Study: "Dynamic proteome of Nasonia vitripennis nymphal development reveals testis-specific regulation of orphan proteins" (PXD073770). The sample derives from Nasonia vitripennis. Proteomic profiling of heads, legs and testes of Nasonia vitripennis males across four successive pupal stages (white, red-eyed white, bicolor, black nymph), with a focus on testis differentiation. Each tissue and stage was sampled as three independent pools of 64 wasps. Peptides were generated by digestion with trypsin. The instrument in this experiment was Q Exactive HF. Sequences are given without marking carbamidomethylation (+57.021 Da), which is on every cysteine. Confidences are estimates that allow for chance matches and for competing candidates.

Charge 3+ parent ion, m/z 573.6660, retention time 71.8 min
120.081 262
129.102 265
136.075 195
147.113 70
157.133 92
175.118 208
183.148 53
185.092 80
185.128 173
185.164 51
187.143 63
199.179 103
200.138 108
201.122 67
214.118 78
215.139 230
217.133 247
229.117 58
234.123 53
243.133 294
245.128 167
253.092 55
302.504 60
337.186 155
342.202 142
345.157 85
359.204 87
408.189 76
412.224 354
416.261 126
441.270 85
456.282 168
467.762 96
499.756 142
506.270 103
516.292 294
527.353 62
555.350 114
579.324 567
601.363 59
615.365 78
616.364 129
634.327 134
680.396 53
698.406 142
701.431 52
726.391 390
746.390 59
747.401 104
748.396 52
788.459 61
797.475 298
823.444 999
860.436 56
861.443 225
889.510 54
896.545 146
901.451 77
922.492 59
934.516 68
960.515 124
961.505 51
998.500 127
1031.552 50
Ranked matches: {"LEVVKEVVPFYIQR": 0.99}
Formula: C82H131N19O21; Mass error: -0.3 ppm; Bond coverage: 10 of 13; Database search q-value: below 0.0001; From protein: glutathione transferase (100115049, A0A7M6US12); Residues: 118-131; Species: Nasonia vitripennis; Residues whose order the peaks leave open: L1-E2, K5-E6, I12-Q13
Fragment ions: immonium F = 120.081; immonium Y = 136.075; y1 = 175.118; internal EV-CO = 201.122; a2 = 215.139; internal PF-CO = 217.133; internal EV = 229.117; b2 = 243.133; internal PF = 245.128; b3 = 342.202; internal PFY = 408.189; y6²⁺ = 412.224; y3 = 416.261; b4 = 441.270; internal EVVK = 456.282; y4 = 579.324; b6-H2O = 680.396; b6 = 698.406; y5 = 726.391; b7 = 797.475; y6 = 823.444; b8 = 896.545